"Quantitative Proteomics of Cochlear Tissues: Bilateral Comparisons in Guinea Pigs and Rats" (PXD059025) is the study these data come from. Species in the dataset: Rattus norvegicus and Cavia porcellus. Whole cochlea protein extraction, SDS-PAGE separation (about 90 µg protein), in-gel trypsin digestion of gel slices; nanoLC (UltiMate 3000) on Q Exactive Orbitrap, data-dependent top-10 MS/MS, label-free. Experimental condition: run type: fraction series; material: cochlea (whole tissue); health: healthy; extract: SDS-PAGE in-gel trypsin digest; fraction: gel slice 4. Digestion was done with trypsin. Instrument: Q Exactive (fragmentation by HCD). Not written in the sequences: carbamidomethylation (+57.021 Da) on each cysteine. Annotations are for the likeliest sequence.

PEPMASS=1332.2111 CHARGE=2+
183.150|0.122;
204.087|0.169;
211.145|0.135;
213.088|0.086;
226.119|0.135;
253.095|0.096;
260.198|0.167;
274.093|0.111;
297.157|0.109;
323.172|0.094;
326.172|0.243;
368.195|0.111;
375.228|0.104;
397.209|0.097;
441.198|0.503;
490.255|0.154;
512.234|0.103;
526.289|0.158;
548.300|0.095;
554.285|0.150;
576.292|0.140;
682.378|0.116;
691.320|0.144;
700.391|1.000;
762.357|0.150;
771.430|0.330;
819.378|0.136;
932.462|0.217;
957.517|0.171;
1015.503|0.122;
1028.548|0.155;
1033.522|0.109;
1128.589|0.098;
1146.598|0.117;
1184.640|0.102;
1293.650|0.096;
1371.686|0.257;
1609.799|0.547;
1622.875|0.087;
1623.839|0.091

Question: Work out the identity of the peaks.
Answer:
* 260.198 = y(2)
* 375.228 = y(3)
* 490.255 = y(4)
* 700.391 = y(6)
* 771.430 = y(7)
* 957.517 = y(8)
* 1028.548 = y(9)
* 1184.640 = y(11)
* 226.119 = b(3)
* 297.157 = b(4)
* 368.195 = b(5)
* 576.292 = b(7)
* 691.320 = b(8)
* 762.357 = b(9)
* 819.378 = b(10)
* 932.462 = b(11)
* 1146.598 = b(13)
* 682.378 = y(6)-H2O
* 1015.503 = b(12)-H2O
* 1128.589 = b(13)-H2O
* 548.300 = a(7)
* 183.150 = internal PL-CO
* 211.145 = internal PL
* 253.095 = internal HD
* 326.172 = internal PLD
* 397.209 = internal APLD
* 441.198 = internal PLDD
* 554.285 = internal PLDDL

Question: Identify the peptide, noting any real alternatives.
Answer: GPAAAAHDAGITIFSVGVAWAPLDDLK (0.99)

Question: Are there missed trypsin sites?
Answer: No, none.

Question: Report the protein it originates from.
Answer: Cochlin (COCH, P84552, Cavia porcellus), residues 484 to 510 (not unique: other genes encoding it, 1).

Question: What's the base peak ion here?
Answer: m/z 700.391 is identified as y(6), representing the last 6 residues (PLDDLK), charge 1+.

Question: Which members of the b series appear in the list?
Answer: b3, b4, b5, b7, b8, b9, b10, b11 and b13.